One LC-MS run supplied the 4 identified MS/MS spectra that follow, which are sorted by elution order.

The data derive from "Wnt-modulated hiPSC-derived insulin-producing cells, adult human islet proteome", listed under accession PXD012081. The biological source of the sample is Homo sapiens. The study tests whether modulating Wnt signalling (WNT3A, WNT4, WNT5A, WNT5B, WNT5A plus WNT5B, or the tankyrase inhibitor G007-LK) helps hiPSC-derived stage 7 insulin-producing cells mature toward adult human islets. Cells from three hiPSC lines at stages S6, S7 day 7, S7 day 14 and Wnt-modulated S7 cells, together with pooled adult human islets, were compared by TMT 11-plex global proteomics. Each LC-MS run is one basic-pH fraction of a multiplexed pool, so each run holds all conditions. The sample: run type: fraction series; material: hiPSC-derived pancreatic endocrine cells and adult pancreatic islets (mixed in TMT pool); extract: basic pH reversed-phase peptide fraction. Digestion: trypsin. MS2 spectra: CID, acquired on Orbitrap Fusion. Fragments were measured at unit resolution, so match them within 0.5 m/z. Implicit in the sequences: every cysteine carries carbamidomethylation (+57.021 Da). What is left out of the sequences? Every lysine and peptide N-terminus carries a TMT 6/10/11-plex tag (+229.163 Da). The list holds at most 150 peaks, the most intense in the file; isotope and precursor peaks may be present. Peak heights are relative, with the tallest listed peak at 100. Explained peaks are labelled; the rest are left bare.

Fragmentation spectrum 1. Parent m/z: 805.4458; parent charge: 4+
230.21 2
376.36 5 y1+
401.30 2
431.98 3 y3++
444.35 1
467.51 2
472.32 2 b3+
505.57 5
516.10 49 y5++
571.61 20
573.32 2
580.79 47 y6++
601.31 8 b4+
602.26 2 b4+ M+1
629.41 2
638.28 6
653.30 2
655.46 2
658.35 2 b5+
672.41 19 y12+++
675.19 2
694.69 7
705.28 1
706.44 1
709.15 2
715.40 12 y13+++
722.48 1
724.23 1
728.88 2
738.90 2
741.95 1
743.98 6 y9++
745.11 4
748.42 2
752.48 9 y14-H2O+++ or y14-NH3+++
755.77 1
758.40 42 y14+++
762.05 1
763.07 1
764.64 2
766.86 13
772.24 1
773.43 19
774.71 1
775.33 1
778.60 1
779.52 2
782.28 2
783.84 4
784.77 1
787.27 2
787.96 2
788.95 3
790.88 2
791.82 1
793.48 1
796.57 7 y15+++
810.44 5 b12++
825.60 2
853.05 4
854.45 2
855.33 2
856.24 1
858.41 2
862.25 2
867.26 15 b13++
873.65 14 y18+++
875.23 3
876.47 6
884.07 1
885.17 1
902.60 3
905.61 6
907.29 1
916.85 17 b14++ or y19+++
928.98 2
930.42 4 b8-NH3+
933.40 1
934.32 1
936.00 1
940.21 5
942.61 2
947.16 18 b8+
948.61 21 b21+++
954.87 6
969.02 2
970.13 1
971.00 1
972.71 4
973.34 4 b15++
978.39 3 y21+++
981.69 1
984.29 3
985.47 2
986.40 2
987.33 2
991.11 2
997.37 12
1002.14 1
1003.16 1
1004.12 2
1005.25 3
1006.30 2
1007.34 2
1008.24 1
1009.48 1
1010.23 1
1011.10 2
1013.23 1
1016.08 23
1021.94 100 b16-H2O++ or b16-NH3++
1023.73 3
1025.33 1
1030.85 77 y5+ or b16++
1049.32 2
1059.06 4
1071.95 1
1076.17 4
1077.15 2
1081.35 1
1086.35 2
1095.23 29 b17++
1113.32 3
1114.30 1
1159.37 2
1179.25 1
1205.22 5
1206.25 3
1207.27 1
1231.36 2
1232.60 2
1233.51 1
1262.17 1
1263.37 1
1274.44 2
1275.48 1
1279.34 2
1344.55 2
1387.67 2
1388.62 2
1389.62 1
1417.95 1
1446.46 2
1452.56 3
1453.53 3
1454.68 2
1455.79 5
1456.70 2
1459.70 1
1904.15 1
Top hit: GNAEGSSDEEGKLVIDEPAKEK - 99%
Source protein: Hepatoma-derived growth factor (HDGF, P51858)

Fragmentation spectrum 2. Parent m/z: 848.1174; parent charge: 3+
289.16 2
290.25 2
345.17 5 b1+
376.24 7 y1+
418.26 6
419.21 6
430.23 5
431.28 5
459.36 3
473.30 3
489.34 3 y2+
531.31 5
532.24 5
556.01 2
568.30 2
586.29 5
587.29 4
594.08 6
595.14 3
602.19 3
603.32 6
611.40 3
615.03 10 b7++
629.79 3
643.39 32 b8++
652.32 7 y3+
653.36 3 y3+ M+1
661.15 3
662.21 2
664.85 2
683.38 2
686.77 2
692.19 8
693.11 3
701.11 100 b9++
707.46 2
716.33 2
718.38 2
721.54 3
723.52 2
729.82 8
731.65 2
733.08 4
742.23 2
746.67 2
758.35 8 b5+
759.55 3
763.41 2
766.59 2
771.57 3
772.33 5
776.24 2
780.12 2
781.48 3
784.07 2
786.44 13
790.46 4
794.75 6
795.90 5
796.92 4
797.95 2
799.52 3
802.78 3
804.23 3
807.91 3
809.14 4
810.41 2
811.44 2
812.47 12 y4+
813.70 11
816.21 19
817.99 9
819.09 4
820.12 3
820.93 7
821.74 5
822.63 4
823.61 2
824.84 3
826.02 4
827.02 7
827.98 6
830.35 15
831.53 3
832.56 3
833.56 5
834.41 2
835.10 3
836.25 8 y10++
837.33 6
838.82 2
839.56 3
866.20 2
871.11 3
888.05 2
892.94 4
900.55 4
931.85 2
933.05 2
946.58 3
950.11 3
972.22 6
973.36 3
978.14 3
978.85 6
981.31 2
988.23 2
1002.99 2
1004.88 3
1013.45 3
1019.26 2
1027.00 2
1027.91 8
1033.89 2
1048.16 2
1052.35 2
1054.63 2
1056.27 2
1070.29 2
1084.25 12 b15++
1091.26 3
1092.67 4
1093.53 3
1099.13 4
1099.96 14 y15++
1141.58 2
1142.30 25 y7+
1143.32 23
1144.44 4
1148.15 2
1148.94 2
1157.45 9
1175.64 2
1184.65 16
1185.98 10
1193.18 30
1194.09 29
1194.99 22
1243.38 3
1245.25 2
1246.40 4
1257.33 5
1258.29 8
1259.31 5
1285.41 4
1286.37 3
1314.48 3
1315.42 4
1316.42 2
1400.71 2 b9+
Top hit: DNQGNLKGDGLCCYLK - 99%
Source protein: 17S U2 SnRNP complex component HTATSF1 (HTATSF1, O43719)

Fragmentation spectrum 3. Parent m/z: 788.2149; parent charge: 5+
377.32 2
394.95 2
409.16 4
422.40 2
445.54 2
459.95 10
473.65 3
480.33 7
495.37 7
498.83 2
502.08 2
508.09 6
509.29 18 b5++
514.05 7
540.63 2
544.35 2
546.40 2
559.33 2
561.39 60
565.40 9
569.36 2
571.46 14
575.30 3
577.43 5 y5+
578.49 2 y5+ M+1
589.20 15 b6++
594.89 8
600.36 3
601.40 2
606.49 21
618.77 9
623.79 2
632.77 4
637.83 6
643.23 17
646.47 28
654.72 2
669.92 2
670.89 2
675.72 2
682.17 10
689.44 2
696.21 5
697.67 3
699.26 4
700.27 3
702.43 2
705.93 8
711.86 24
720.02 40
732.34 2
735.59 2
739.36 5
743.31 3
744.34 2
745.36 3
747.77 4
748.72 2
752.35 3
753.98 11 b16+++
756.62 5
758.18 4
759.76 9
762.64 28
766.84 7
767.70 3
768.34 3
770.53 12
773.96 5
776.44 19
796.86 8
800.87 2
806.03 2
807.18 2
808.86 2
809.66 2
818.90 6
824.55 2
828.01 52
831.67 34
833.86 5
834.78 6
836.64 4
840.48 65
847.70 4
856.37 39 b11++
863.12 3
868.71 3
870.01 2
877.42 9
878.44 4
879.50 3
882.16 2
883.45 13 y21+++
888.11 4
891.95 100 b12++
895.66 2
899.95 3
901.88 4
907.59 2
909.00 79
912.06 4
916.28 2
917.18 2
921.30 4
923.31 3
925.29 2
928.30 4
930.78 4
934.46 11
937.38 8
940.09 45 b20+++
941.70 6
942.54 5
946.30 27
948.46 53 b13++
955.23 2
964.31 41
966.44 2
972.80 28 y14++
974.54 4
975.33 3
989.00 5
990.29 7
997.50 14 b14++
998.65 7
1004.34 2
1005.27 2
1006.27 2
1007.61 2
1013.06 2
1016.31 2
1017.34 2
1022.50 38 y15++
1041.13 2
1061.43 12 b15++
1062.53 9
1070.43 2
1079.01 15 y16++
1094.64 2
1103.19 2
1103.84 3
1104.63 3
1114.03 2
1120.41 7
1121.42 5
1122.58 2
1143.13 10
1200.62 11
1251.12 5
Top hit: KTQTVCNFTDGALVQHQEWDGKESTITR - 98%
Source protein: Fatty acid-binding protein 5 (FABP5, Q01469)

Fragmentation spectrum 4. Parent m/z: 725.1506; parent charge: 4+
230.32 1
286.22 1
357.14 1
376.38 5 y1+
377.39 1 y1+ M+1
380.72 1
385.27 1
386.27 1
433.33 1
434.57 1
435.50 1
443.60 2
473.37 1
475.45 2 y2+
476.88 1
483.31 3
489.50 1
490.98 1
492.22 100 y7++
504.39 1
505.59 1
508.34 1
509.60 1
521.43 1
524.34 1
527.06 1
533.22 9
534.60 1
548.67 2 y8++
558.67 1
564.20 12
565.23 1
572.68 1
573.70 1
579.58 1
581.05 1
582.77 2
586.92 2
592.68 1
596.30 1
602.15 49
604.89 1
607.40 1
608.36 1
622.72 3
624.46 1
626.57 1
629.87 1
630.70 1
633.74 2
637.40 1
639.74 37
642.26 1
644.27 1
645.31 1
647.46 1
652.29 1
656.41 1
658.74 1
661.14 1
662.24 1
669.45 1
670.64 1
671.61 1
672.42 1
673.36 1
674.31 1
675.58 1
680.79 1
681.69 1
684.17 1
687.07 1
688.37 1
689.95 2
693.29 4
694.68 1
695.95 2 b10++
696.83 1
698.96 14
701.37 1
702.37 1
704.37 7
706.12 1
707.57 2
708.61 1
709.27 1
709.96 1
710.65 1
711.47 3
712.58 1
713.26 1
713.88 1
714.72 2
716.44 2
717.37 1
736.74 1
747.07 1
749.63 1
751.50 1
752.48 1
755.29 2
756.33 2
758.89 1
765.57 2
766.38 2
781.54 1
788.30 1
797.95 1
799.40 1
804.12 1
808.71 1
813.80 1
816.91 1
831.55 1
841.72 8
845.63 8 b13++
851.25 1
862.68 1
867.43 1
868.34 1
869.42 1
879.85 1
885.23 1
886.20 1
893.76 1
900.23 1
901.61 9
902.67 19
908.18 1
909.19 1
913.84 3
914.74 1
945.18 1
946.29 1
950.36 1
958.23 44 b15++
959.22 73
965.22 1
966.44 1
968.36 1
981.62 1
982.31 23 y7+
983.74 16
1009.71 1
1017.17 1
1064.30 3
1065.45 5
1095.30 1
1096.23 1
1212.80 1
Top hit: RAACQEAQVFGNQLIPPNAQVK - 90%
Source protein: Acylglycerol kinase, mitochondrial (AGK, Q53H12)